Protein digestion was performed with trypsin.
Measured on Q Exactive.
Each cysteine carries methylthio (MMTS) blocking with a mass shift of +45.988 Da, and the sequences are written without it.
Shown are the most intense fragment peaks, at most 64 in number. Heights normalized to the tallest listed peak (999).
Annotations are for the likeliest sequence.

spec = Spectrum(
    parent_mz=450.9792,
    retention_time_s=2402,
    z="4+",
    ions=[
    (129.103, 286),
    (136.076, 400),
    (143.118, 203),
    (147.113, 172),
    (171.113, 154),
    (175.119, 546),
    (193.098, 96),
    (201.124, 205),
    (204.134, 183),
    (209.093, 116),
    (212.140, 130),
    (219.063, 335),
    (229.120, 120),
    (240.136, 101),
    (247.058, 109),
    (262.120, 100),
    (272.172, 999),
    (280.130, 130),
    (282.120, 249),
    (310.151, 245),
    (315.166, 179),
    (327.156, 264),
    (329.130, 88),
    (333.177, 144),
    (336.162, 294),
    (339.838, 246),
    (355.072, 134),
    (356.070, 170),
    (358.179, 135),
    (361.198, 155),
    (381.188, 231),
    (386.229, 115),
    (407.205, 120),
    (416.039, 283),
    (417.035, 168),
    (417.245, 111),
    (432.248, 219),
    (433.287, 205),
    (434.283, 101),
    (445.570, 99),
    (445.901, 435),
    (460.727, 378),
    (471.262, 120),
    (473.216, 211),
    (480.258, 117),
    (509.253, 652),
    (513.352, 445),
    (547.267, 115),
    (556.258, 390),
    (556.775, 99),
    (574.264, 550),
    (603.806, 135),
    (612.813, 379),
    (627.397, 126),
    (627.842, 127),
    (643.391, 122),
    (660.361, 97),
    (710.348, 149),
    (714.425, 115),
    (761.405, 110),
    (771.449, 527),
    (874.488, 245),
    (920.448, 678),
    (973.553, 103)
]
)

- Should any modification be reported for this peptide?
  None to report.

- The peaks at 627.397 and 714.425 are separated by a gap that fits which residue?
  They sit 87.028 apart, and that matches serine (S) (residue mass 87.032).

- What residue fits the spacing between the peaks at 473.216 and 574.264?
  It works out to 101.048, which fits threonine (T) (residue mass 101.048).

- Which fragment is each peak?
  175.119,y1 +R
513.352,y4 +PLK
627.397,y5 +N
714.425,y6 +S
771.449,y7 +G
386.229,y7^2+
920.448,y8 +C
460.727,y8^2+
509.253,y9^2+ +P
339.838,y9^3+
310.151,b3 +TAH
473.216,b4 +Y
574.264,b5 +T
336.162,b6^2+ +P
556.258,b5-18
327.156,b6-18^2+
219.063,internal PC-28
247.058,internal PC
136.076,imm Y

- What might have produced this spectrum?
  TAHYTPLPCGSNPLKR
Conf.: very high, 99%